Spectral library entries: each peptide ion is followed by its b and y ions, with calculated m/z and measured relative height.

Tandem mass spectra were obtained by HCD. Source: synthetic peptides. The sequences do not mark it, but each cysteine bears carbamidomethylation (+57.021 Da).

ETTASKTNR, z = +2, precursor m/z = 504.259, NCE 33
175.12|14 [y1];
231.10|9 [b2];
289.16|7 [y2];
303.17|13 [y5 2+];
332.15|5 [b3];
338.69|16 [y6 2+];
389.21|40 [y7 2+];
390.21|40 [y3];
439.74|25 [y8 2+];
518.30|33 [y4];
605.34|100 [y5];
676.37|66 [y6];
777.42|76 [y7];
878.47|5 [y8]

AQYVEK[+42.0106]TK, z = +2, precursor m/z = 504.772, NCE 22
147.11|2 [y1];
200.10|72 [b2];
248.16|2 [y2];
363.17|14 [b3];
405.22|4 [y6 2+];
418.27|4 [y3];
462.23|3 [b4];
469.25|6 [y7 2+];
547.31|15 [y4];
591.28|1 [b5];
646.38|26 [y5];
809.44|100 [y6]

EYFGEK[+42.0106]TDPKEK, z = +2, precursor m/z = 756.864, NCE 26
147.11|7 [y1];
276.16|9 [y2];
293.11|34 [b2];
404.25|2 [y3];
440.18|5 [b3];
444.25|3 [y7 2+];
497.20|2 [b4];
501.30|100 [y4];
508.77|3 [y8 2+];
537.28|16 [y9 2+];
555.24|2 [b9 2+];
610.81|80 [y10 2+];
616.33|12 [y5];
626.25|4 [b5];
692.34|14 [y11 2+];
717.38|26 [y6];
796.35|7 [b6];
887.48|28 [y7];
897.40|2 [b7];
1012.43|17 [b8];
1016.53|12 [y8];
1073.55|57 [y9];
1220.62|30 [y10];
1237.57|2 [b10];
1366.62|5 [b11]

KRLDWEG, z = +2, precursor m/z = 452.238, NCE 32
205.08|3 [y2];
257.16|7 [b4 2+];
285.20|7 [b2];
350.20|15 [b5 2+];
391.16|2 [y3];
398.29|5 [b3];
414.72|17 [b6 2+];
513.31|100 [b4];
699.39|63 [b5];
775.37|5 [y6];
828.44|7 [b6]

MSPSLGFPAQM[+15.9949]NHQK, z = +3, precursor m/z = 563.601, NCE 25
147.11|2 [y1];
219.08|18 [b2];
275.17|2 [y2];
485.23|31 [y8 2+];
526.27|2 [y4];
558.77|4 [y9 2+];
587.28|24 [y10 2+];
643.82|24 [y11 2+];
673.31|2 [y5];
687.34|33 [y12 2+];
735.86|100 [y13 2+];
779.38|24 [y14 2+];
801.37|2 [y6];
969.46|18 [y8];
1173.55|2 [y10]

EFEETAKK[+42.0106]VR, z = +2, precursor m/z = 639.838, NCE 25
175.12|19 [y1];
274.19|19 [y2];
277.12|30 [b2];
372.74|7 [y6 2+];
406.16|21 [b3];
437.26|53 [y7 2+];
444.29|44 [y3];
501.78|100 [y8 2+];
535.20|8 [b4];
572.39|50 [y4];
575.32|76 [y9 2+];
643.42|58 [y5];
707.29|8 [b6];
744.47|73 [y6];
873.52|50 [y7];
1002.56|60 [y8]

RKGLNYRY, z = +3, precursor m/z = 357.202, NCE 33
143.11|1 [b2 2+];
171.62|5 [b3 2+];
182.08|6 [y1];
228.16|4 [b4 2+];
285.20|7 [b2];
338.18|73 [y2];
342.22|30 [b3];
444.76|1 [b7 2+];
455.31|42 [b4];
501.25|100 [y3];
569.35|5 [b5];
615.29|73 [y4];
728.37|3 [y5];
732.42|2 [b6];
785.39|4 [y6]

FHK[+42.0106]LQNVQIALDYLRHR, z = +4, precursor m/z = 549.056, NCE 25
175.12|2 [y1];
285.13|1 [b2];
348.70|7 [b5 2+];
372.72|5 [y5 2+];
405.72|12 [b6 2+];
428.91|1 [y10 3+];
430.23|1 [y6 2+];
455.25|30 [b7 2+];
486.77|6 [y7 2+];
519.28|8 [b8 2+];
522.29|39 [y8 2+];
542.63|2 [y13 3+];
568.32|4 [b4];
575.82|2 [b9 2+];
578.83|62 [y9 2+];
642.86|100 [y10 2+];
692.40|14 [y11 2+];
696.38|7 [b5];
749.42|8 [y12 2+];
810.43|14 [b6];
909.49|6 [b7];
1037.55|2 [b8]

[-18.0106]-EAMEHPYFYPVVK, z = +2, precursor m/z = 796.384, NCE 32
147.11|57 [y1];
246.18|73 [y2];
314.12|17 [b3];
345.25|5 [y3];
420.67|2 [b7 2+];
442.30|83 [y4];
443.16|2 [b4];
494.21|3 [b8 2+];
506.78|5 [y8 2+];
575.31|11 [y9 2+];
580.22|100 [b5];
605.37|15 [y5];
624.26|2 [b10 2+];
639.83|1 [y10 2+];
677.27|6 [b6];
705.35|1 [y11 2+];
752.43|8 [y6];
840.33|24 [b7];
915.50|9 [y7];
987.40|70 [b8];
1012.55|71 [y8];
1150.47|90 [b9];
1247.52|3 [b10];
1346.59|28 [b11];
1445.66|6 [b12]

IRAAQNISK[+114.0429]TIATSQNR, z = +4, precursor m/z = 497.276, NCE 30
175.12|6 [y1];
252.63|4 [y4 2+];
270.19|3 [b2];
270.67|7 [b5 2+];
289.16|11 [y2];
303.15|7 [y5 2+];
327.69|17 [b6 2+];
341.23|2 [b3];
384.23|4 [b7 2+];
412.27|16 [b4];
417.22|22 [y3];
427.75|3 [b8 2+];
504.25|59 [y4];
540.33|33 [b5];
549.29|2 [y14 3+];
566.81|5 [y9 2+];
599.34|8 [b10 2+];
605.30|69 [y5];
610.32|23 [y10 2+];
654.37|100 [b6];
655.88|4 [b11 2+];
676.34|47 [y6];
691.40|3 [b12 2+];
767.45|16 [b7];
789.42|16 [y7];
854.48|10 [b8];
890.47|27 [y8]

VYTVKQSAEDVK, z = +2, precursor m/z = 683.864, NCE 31
147.11|89 [y1];
246.18|100 [y2];
263.14|50 [b2];
364.19|50 [b3];
452.74|17 [y8 2+];
502.27|15 [y9 2+];
552.80|93 [y10 2+];
561.29|16 [y5];
634.33|84 [y11 2+];
648.32|27 [y6];
719.41|15 [b6];
776.38|52 [y7];
904.47|76 [y8];
1003.54|41 [y9];
1104.59|75 [y10];
1121.55|52 [b10]